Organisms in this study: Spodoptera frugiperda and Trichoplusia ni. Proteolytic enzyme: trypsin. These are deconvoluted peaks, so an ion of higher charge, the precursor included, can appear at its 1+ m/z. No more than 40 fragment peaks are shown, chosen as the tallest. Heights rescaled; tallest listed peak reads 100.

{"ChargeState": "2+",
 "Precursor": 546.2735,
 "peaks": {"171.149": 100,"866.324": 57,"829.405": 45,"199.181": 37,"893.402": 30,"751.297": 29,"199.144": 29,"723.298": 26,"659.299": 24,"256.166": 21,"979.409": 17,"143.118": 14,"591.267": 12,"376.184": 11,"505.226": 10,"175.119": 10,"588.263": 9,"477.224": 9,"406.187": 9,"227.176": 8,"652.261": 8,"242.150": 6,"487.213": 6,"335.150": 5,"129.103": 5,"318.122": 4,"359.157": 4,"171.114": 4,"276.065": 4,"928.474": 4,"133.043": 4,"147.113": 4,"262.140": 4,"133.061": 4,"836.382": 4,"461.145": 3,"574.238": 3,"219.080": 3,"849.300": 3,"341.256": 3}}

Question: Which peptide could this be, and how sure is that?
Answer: VVGIAM[+15.9949]ENDK
Assignment confidence: confident, 99%

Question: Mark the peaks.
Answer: 129.103 -> y1-H2O; 143.118 -> internal GI-CO; 147.113 -> y1; 171.114 -> internal GI; 171.149 -> a2; 199.144 -> b2; 219.080 -> internal AM[+15.9949]; 242.150 -> internal GIA; 256.166 -> b3; 262.140 -> y2; 318.122 -> y5-NH3(2+); 359.157 -> y3-NH3; 376.184 -> y3; 487.213 -> y4-H2O; 505.226 -> y4; 588.263 -> y5-CH4SO; 652.261 -> y5; 659.299 -> y6-CH4SO; 723.298 -> y6; 829.405 -> y8-CH4SO; 836.382 -> y7; 893.402 -> y8; 928.474 -> y9-CH4SO